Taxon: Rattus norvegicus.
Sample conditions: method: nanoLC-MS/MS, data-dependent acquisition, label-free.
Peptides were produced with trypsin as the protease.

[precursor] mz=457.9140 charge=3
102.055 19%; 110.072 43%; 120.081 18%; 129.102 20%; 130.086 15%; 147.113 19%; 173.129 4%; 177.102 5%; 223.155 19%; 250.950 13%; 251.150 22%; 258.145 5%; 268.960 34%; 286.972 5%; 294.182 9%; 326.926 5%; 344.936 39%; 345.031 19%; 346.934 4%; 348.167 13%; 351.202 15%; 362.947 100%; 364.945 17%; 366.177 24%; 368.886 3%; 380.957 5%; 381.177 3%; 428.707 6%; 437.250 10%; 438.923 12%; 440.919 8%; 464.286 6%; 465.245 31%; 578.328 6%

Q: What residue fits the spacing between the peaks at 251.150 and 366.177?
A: It works out to 115.027, which fits aspartate (D) (residue mass 115.027).

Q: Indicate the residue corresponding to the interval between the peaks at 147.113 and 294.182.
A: A gap of 147.069 fits phenylalanine (F), residue mass 147.068.

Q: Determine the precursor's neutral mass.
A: A neutral mass of 1370.720 Da follows from (m/z − 1.00728) × 3.

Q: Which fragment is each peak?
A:
y1 +K: 147.11
y2 +F: 294.18
y3 +G: 351.20
y4 +L: 464.29
b2 +HI: 251.15
b3 +D: 366.18
b4 +V: 465.25
b5 +L: 578.33
y1-H2O: 129.10
y1-NH3: 130.09
b3-H2O: 348.17
a2: 223.16
a4: 437.25
int(SLG): 258.15
Imm-E: 102.06
Imm-H: 110.07
Imm-F: 120.08

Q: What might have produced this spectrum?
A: HIDVLENSLGFK, confident, 99%

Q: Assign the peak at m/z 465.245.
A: The peak at m/z 465.245 is the ion b4, which here means the first 4 residues (HIDV), charge 1+.

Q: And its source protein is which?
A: Major urinary protein (P02761), residues 63 to 74 (shared; other genes: 14).

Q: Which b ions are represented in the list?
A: b2, b3, b4 and b5.

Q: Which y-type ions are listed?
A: y1, y2, y3 and y4.